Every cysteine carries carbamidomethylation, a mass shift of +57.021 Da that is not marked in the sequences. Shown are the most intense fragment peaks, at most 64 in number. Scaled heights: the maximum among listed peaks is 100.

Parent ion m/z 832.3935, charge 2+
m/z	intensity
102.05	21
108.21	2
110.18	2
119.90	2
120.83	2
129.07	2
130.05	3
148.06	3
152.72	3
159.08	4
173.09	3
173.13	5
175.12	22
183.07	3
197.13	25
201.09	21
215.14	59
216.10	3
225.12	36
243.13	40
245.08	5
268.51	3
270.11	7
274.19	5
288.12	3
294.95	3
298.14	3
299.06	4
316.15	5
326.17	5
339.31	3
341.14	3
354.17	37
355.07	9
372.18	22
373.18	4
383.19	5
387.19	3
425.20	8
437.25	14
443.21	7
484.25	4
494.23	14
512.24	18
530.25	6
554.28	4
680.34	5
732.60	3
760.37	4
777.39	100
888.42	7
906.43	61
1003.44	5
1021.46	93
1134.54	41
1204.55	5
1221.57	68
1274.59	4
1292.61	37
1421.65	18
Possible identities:
* ELEASLDEPNEYVR | 99%
Modified residues: none | Molecular formula: C71H110N18O28 | Theoretical neutral mass: 1662.7737 Da | Precursor error: -0.7 ppm | Share of listed intensity explained: 87% | Backbone bonds with an ion: 11 of 13 | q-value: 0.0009 | Residues the ladder does not order: E1-L2, N10-E11
Assigned peaks:
102.05	21	a1
108.21	2	none
110.18	2	none
119.90	2	none
120.83	2	none
129.07	2	none
130.05	3	none
148.06	3	none
152.72	3	none
159.08	4	internal AS
173.09	3	internal EA-28
173.13	5	none
175.12	22	y1
183.07	3	internal EA-18
197.13	25	none
201.09	21	internal EA
215.14	59	a2
216.10	3	none
225.12	36	b2-18
243.13	40	b2
245.08	5	internal DE
268.51	3	none
270.11	7	internal EAS-18
274.19	5	y2
288.12	3	internal EAS
294.95	3	none
298.14	3	internal SLD-18
299.06	4	none
316.15	5	internal SLD
326.17	5	none
339.31	3	none
341.14	3	internal EPN
354.17	37	b3-18
355.07	9	none
372.18	22	b3
373.18	4	none
383.19	5	none
387.19	3	internal ASLD
425.20	8	b4-18
437.25	14	y3
443.21	7	b4
484.25	4	none
494.23	14	none
512.24	18	b5-18
530.25	6	b5
554.28	4	none
680.34	5	y5
732.60	3	none
760.37	4	none
777.39	100	y6
888.42	7	y7-18
906.43	61	y7
1003.44	5	y8-18
1021.46	93	y8
1134.54	41	y9
1204.55	5	y10-17
1221.57	68	y10
1274.59	4	y11-18
1292.61	37	y11
1421.65	18	y12

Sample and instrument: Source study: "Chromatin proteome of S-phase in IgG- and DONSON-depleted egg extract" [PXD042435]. Source organism: Xenopus laevis. Experimental condition: material: egg extract replicating chromatin; fraction: band 06. The sample was digested using trypsin. MS used: Orbitrap Fusion Lumos.